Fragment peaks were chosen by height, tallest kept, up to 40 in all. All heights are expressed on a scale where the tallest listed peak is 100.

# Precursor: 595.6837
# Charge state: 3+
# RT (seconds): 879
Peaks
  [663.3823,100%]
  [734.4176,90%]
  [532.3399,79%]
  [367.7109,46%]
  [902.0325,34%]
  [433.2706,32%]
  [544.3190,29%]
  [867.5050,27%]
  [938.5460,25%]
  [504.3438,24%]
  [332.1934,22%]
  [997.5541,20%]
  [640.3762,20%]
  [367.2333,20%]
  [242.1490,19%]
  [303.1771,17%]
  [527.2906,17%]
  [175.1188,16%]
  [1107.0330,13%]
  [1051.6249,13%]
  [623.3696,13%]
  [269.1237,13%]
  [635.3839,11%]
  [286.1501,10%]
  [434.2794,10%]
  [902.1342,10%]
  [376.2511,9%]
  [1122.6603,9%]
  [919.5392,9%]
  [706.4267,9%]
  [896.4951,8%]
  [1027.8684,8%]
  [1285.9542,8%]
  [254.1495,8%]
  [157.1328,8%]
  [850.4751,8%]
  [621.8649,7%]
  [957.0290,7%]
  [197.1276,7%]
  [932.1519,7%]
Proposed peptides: {"(+304.21)-AGVMALAN(-17.03)LLQIQR": 0.55, "(+304.21)-AGVMALANLLQ(-17.03)IQR": 0.10, "(+304.21)-AGVMALANLLQIQ(-17.03)R": 0.05, "anything else": 0.30}
Localization is not certain.
Measured neutral mass: 1784.029 Da
Peaks accounted for (first sequence): 175.1188 = y1+; 303.1771 = y2+; 544.3190 = y4+; 867.5050 = y7+; 938.5460 = y8+; 1051.6249 = y9+; 1122.6603 = y10+; 376.2511 = b1+; 433.2706 = b2+; 532.3399 = b3+; 663.3823 = b4+; 734.4176 = b5+; 286.1501 = y2-NH3+; 527.2906 = y4-NH3+; 640.3762 = y5-NH3+; 850.4751 = y7-NH3+; 997.5541 = b8-H2O+; 504.3438 = a3+; 635.3839 = a4+; 706.4267 = a5+; 242.1490 = LQ internal

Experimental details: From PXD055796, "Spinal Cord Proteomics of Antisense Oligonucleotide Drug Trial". Source organism: Homo sapiens. Urea lysis, LysC/trypsin digestion, HLB desalting, TMT labelling with a pooled internal standard per batch, high-pH reversed-phase offline fractionation, nano C18 180-min gradient, data-dependent HCD MS/MS on Orbitrap Astral. Conditions of this sample: run type: fraction series; material: spinal cord tissue; extract: high-pH reversed-phase peptide fraction; fraction: 58. Digestion protease: trypsin. MS/MS on Orbitrap Astral, fragmentation by HCD.